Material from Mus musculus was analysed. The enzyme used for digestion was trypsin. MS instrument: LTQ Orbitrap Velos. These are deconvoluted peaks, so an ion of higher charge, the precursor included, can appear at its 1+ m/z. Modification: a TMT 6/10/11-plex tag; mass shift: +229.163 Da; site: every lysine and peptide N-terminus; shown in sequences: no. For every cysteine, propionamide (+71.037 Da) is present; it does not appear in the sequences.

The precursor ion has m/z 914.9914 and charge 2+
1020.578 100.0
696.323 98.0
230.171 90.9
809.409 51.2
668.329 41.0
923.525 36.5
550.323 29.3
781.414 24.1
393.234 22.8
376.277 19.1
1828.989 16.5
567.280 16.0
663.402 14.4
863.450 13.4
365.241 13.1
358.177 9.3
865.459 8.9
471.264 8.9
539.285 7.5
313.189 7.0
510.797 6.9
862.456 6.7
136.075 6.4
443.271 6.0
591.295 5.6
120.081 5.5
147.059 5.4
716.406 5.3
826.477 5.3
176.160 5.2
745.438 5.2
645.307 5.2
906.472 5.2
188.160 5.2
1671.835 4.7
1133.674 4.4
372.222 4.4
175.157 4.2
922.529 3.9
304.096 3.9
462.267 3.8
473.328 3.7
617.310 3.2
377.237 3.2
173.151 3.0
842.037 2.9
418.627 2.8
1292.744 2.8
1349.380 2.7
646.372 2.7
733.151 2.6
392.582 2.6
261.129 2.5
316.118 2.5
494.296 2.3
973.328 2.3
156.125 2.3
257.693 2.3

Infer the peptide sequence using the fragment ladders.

The 2+ precursor ion, m/z 914.9914, has neutral mass 1827.968 Da.

y series read C-terminus first; origin at water plus a proton (19.018):
y1 376.277: +357.259 = K(+229.16)
y2 550.323: +174.046 = C(+71.04)
y3 663.402: +113.079 = L/I
y4 826.477: +163.075 = Y
y5 923.525: +97.048 = P
y6 1020.578: +97.053 = P
y7 1133.674: +113.096 = L/I
Last y ion to MH+: 695.30 = residues not identified by this step

Stepping through the b ions from the N-terminus, beginning from a proton (1.007):
b1 393.234: +392.227 = Y with the terminal +229.16
b2 567.280: +174.046 = C(+71.04)
b3 696.323: +129.043 = E
b4 809.409: +113.086 = L/I
b5 906.472: +97.063 = P

The peptide YCELPPYLCK is the match, with a theoretical mass of 1827.967 Da. The steps do not tell L from I, so the letters chosen there are not shown by the ladders.

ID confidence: high, 99%
Matched peaks:
136.075	Y immonium
230.171	intact tag
304.096	internal CE
358.177	internal PPY
365.241	a1
376.277	y1
393.234	b1
462.267	y5 2+
471.264	internal LPPY
510.797	y6 2+
539.285	a2
550.323	y2
567.280	b2
645.307	internal PPYLC
663.402	y3
668.329	a3
696.323	b3
781.414	a4
809.409	b4
826.477	y4
906.472	b5
923.525	y5
1020.578	y6
1133.674	y7
1828.989	prec